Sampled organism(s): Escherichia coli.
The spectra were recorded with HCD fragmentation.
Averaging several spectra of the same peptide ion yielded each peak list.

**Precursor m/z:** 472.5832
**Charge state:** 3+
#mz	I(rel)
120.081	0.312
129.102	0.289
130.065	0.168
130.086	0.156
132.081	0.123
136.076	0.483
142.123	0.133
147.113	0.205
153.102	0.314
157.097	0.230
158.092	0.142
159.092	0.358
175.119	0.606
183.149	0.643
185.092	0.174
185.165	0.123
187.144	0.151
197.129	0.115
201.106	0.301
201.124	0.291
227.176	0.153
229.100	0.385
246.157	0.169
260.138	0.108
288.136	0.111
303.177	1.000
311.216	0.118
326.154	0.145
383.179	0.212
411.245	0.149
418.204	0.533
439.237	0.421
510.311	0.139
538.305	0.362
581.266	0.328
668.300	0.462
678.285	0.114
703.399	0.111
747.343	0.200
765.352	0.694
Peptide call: PMPIVIPSYN[Deamidated]GAR
Probability correct: 99%
Runners-up: none in contention
Formula: C64H102N16O18S | Share of listed intensity explained: 64% | Bonds covered: 11 of 12
Peak identities:
175.119: y1
246.157: y2
303.177: y3
418.204: y4
581.266: y5
668.300: y6
765.352: y7
383.179: y7(2+)
229.100: b2
326.154: b3
439.237: b4
538.305: b5
158.092: y1-17
747.343: y7-18
201.106: a2
411.245: a4
510.311: a5
157.097: PS-28 internal
185.092: PS internal
136.076: imm(Y)